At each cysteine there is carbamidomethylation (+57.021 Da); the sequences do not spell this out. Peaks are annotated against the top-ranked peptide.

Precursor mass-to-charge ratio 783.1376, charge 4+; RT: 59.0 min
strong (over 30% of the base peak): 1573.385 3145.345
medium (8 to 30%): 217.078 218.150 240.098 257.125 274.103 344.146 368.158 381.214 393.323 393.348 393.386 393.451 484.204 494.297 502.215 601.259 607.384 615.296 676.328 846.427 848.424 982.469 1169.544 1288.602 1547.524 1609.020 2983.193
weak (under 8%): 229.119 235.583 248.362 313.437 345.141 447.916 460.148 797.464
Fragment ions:
381.214: y3
1288.602: y11
494.297: y4
601.259: b5
218.150: y2
607.384: y5
345.141: b3
Proposed peptide: SEQQQISADLDLIANSKDADQHDILYAK (high)
Modifications: none | Calculated monoisotopic mass: 3128.5262 Da | Precursor error: -1.6 ppm | Matched intensity: 12% | Bonds covered: 7 of 27 | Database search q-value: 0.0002 | Neutral mass: 3128.521 Da

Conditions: Sampled organism(s): Schistosoma mansoni. Digestion was done with trypsin.